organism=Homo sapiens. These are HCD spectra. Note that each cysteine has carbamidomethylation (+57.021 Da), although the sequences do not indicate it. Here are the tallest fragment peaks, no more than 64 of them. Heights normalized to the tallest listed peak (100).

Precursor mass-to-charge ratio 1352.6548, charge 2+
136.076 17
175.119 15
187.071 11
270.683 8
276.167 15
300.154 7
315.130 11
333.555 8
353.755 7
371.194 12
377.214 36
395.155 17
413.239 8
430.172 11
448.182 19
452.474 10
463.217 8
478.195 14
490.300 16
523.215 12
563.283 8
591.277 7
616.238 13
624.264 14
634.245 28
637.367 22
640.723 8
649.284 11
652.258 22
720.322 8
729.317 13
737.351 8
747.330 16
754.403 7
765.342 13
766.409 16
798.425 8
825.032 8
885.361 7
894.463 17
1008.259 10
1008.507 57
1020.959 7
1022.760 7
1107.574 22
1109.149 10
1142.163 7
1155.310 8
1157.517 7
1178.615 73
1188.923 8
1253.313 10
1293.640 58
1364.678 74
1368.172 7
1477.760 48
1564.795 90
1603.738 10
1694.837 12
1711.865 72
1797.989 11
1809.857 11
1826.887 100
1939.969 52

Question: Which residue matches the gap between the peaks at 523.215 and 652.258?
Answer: Gap: 129.043 | Match: glutamate (E) | Residue mass: 129.043

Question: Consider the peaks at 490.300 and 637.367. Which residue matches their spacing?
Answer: The step is 147.067; phenylalanine (F) has residue mass 147.068 and matches it.

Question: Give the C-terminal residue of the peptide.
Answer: R = arginine.

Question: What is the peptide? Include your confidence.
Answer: SSYGAGELLDFSLADAVNQEFLTTR (99%)

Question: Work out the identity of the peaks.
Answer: 136.08 -> Imm-Y; 175.12 -> y1; 187.07 -> internal GE; 276.17 -> y2; 300.15 -> internal GEL; 315.13 -> internal GAGE; 371.19 -> internal AGEL; 377.21 -> y3; 395.16 -> b4; 413.24 -> internal GELL; 448.18 -> b5-H2O; 463.22 -> internal LDFS; 490.30 -> y4; 523.22 -> b6; 624.26 -> a7; 634.25 -> b7-H2O; 637.37 -> y5; 652.26 -> b7; 747.33 -> b8-H2O; 765.34 -> b8; 766.41 -> y6; 894.46 -> y7; 1008.51 -> y8; 1107.57 -> y9; 1178.62 -> y10; 1293.64 -> y11; 1364.68 -> y12; 1477.76 -> y13; 1564.80 -> y14; 1694.84 -> y15-NH3; 1711.87 -> y15; 1809.86 -> y16-NH3; 1826.89 -> y16; 1939.97 -> y17

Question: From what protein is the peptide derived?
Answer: Desmin (DES, P17661), residues 81 to 105.

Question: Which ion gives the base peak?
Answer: The peak at m/z 1826.887 is y16: the last 16 residues (DFSLADAVNQEFLTTR), charge 1+.

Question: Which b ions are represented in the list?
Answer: b4, b6, b7 and b8.